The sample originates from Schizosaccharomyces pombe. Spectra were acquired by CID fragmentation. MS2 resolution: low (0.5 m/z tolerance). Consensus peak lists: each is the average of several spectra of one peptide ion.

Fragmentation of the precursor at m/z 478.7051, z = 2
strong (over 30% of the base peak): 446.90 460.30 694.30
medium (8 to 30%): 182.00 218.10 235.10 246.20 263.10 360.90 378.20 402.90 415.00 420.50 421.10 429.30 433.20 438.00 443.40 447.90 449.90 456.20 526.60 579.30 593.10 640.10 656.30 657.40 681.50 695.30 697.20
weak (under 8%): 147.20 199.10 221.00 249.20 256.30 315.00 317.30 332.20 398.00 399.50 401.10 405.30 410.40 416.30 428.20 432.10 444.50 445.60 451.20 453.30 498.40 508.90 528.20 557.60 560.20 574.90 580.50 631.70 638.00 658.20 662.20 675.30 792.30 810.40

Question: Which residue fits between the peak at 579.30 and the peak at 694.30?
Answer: Difference 115.00, in line with aspartate (D) (residue mass 115.03).

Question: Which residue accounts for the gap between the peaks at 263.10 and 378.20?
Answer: The gap comes to 115.10. The residue that fits is aspartate (D), residue mass 115.03.

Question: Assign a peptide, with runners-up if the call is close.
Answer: DM[Oxidation]DDFVAK
Confidence: secure

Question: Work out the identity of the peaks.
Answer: 147.20 y1, 218.10 y2, 235.10 a2, 263.10 b2, 317.30 y3, 378.20 b3, 421.10 y7^2+, 579.30 y5, 640.10 b5, 694.30 y6, 695.30 y6 M+1, 792.30 b7-H2O, 810.40 b7

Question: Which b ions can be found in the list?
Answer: b2, b3, b5 and b7.

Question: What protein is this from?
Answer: Inositol phosphosphingolipids phospholipase C (css1, O74369), residues 247 to 254.